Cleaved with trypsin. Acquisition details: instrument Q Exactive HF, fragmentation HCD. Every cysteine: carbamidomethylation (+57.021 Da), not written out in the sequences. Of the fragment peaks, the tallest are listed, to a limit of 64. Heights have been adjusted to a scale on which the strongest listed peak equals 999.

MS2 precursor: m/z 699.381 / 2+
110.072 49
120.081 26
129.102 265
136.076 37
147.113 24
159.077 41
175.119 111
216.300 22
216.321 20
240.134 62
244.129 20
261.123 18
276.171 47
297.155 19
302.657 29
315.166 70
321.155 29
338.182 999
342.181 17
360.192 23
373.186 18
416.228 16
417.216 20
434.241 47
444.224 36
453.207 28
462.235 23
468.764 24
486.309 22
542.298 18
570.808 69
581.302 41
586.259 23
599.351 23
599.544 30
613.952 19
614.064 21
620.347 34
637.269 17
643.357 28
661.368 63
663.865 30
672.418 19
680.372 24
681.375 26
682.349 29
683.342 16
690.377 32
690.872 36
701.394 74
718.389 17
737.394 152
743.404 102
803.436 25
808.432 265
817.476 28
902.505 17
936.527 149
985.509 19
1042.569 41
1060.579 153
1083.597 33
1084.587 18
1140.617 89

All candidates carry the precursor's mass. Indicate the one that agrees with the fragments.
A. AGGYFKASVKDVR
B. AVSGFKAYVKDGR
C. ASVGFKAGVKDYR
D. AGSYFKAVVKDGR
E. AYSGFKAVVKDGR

Result: C, ASVGFKAGVKDYR.

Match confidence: 0.99
Ions assigned: 175.12 = y1; 338.18 = y2; 453.21 = y3; 581.30 = y4; 680.37 = y5; 737.39 = y6; 808.43 = y7; 936.53 = y8; 468.76 = y8^2+; 1083.60 = y9; 542.30 = y9^2+; 1140.62 = y10; 570.81 = y10^2+; 620.35 = y11^2+; 663.87 = y12^2+; 159.08 = b2; 315.17 = b4; 462.24 = b5; 661.37 = b7; 718.39 = b8; 1060.58 = b11; 321.16 = y2-NH3; 360.19 = y6-H2O^2+; 240.13 = b3-H2O; 297.16 = b4-H2O; 444.22 = b5-H2O; 643.36 = b7-H2O; 1042.57 = b11-H2O; 434.24 = a5; 690.38 = precursor-H2O^2+; 690.87 = precursor-NH3^2+; 244.13 = internal KD; 276.17 = internal FK; 120.08 = immonium F; 136.08 = immonium Y